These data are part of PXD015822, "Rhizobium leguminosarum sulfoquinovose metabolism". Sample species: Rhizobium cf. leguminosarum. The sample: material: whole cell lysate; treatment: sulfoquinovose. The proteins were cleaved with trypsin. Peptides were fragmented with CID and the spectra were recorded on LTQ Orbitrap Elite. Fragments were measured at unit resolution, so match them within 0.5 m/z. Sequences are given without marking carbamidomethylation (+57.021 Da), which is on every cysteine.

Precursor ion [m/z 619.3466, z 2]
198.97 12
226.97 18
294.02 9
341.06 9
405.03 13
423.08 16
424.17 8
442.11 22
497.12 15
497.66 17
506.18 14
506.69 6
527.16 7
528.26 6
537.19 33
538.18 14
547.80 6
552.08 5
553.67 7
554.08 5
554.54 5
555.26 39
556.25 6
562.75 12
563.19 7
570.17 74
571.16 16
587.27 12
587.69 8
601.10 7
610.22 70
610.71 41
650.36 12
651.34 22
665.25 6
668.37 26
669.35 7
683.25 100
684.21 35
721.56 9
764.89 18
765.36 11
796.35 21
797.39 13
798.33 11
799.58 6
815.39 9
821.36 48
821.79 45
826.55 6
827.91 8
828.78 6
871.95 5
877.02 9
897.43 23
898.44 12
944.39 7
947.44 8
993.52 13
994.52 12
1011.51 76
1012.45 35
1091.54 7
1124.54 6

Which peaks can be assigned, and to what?
294.02 y2 +M[+15.9949]K; 423.08 y3 +E; 570.17 y4 +F; 683.25 y5 +L; 796.35 y6 +L; 897.43 y7 +T; 1011.51 y8 +N; 506.18 y8^2+; 1124.54 y9 +L; 562.75 y9^2+; 226.97 b2 +IL; 341.06 b3 +N; 442.11 b4 +T; 555.26 b5 +L; 668.37 b6 +L; 815.39 b7 +F; 944.39 b8 +E; 1091.54 b9 +M[+15.9949]; 405.03 y3-18; 552.08 y4-18; 665.25 y5-18; 993.52 y8-18; 553.67 y9-18^2+; 537.19 b5-18; 650.36 b6-18; 651.34 b6-17; 198.97 a2; 610.22 prec-18^2+; 538.18 b5-18 isotope; 556.25 b5 isotope; 571.16 y4 isotope; 669.35 b6 isotope; 684.21 y5 isotope; 898.44 y7 isotope; 1012.45 y8 isotope

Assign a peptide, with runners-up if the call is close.
ILNTLLFEM[+15.9949]K (firm)

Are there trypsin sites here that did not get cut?
No site was missed.

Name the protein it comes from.
Beta-ketothiolase (HLI17_05710, A0A7Y2W482, Rhizobium laguerreae), residues 358 to 367.